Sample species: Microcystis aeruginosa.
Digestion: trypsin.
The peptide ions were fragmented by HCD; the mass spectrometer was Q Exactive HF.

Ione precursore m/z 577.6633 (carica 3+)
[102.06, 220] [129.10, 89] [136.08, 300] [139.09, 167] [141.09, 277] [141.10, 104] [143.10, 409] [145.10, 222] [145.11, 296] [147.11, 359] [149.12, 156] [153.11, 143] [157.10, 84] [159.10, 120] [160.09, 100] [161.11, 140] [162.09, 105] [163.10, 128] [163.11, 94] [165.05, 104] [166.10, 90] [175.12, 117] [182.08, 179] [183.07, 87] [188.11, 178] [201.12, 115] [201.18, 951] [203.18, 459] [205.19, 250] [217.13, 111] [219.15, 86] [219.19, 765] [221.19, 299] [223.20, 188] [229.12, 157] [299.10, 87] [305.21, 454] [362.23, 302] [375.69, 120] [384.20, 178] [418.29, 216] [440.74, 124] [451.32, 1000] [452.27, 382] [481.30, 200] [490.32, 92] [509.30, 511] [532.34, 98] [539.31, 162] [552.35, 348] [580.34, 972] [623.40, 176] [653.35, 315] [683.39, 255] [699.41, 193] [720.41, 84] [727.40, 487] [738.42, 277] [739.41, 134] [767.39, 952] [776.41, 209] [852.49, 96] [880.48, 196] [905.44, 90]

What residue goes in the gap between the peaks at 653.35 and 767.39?
The match is asparagine (N): gap 114.04, residue mass 114.04.

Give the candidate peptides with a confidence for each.
  (+304.21)-FSNNILDATK(+304.21)	99%

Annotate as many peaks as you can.
y1 451.32, y3 623.40, y4 738.42, b2 539.31, b3 653.35, b4 767.39, b5 880.48, y4-18 720.41, intact tag 305.21

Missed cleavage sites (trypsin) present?
Zero missed sites.

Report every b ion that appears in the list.
b2, b3, b4 and b5.